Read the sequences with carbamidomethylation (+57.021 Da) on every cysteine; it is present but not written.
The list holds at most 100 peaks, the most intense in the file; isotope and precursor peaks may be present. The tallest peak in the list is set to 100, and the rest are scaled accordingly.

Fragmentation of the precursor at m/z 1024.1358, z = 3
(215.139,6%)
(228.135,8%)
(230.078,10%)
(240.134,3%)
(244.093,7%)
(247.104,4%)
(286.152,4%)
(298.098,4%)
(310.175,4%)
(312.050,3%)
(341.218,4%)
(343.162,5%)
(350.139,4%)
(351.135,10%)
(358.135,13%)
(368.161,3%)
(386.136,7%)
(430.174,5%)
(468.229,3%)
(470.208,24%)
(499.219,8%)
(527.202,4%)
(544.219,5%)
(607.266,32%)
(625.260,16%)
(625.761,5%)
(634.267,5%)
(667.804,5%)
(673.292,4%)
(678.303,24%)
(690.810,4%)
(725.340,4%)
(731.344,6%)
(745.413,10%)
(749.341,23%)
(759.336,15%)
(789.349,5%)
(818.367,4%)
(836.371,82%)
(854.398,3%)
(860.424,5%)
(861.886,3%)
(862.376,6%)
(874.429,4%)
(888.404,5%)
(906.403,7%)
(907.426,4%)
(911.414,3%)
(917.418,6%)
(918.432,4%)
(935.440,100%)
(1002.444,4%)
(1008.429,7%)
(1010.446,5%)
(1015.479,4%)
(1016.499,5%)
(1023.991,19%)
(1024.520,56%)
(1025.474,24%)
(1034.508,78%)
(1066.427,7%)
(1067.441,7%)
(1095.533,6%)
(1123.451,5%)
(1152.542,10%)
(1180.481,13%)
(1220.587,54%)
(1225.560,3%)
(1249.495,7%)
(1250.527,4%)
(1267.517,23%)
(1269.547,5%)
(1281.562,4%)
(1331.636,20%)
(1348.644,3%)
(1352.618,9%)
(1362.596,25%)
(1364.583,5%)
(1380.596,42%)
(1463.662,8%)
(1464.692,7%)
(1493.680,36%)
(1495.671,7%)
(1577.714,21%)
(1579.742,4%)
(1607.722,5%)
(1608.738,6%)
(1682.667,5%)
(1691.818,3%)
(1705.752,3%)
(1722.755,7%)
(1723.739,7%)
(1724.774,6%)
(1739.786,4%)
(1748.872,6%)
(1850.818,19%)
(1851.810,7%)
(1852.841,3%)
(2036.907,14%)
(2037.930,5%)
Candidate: SLNSGYHFCGGSLINDQWVVSAAHCYK
P(correct): 0.99
Could also be: n/a
Modified residues: only the fixed ones | Theoretical neutral mass: 3069.3862 Da | Precursor error: -0.2 ppm | Bond coverage: 19 of 26 | Termini: one end was not made by the enzyme | Residues whose order the peaks leave open: S1-H7, Y26-K27
Matched peaks: y2+ 310.175; y3+ 470.208; y4+ 607.266; y5+ 678.303; y6+ 749.341; y7+ 836.371; y8+ 935.440; y8++ 468.229; y9+ 1034.508; y10+ 1220.587; y11+ 1348.644; y12+ 1463.662; y13+ 1577.714; b7+ 759.336; b8+ 906.403; b9+ 1066.427; b10+ 1123.451; b11+ 1180.481; b12+ 1267.517; b12++ 634.267; b13+ 1380.596; b13++ 690.810; b14+ 1493.680; b15+ 1607.722; b16+ 1722.755; b16++ 861.886; b17+ 1850.818; b18+ 2036.907; y7-H2O+ 818.367; y8-H2O+ 917.418; y9-H2O+ 1016.499; y11-NH3+ 1331.636; b8-H2O+ 888.404; b12-H2O+ 1249.495; b12-H2O++ 625.260; b13-H2O+ 1362.596; b18-NH3++ 1010.446; b21-H2O++ 1152.542; a7+ 731.344; internal-LN 228.135; internal-ND 230.078; internal-DQ 244.093; internal-HC 298.098; internal-LIN 341.218; internal-IND 343.162; internal-NDQ 358.135; internal-DQW 430.174; b12-H2O++ isotope 625.761; b15+ isotope 1608.738; b17+ isotope 1851.810

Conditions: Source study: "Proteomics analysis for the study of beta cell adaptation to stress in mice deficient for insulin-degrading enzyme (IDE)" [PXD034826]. The sample originates from Mus musculus. Digestion was done with trypsin. Instrument = timsTOF. Fragment peaks have been charge-reduced to 1+ wherever their charge could be determined.